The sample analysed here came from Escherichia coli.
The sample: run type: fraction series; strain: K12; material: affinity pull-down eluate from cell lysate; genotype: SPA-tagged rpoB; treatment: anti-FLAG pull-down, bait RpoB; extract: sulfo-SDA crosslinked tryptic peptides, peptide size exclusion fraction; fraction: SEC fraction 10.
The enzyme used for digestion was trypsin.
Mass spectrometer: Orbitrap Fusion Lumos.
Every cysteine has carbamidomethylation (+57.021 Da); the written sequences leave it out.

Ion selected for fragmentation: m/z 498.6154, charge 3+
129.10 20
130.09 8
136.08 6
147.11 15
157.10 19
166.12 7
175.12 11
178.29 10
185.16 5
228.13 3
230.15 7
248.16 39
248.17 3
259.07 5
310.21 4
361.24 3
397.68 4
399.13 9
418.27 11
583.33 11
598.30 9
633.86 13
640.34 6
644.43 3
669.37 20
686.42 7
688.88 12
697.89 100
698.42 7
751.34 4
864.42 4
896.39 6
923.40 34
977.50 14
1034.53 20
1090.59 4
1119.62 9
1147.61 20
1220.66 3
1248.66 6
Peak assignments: {"147.11": "y1+ +K", "248.16": "y2+ +T", "361.24": "y3+ +I", "418.27": "y4+ +G", "644.43": "y6+ +LL", "583.33": "y10++", "633.86": "y11++ +T", "669.37": "y12++ +A", "697.89": "y13++ +G", "157.10": "b2+ +VG", "228.13": "b3+ +A", "130.09": "y1-NH3+", "230.15": "y2-H2O+", "688.88": "y13-H2O++", "129.10": "a2+", "136.08": "imm. Y"}
Interpretation: VGATYSRDLLGITK
Probability correct: 0.99
PTMs: none; Elemental formula: C66H112N18O21; Share of listed intensity explained: 58%; Cleavages seen: 9 of 13; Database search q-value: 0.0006; Taxon: Escherichia coli; Observed mass: 1492.824 Da; Order not shown by the fragments: Y5-D8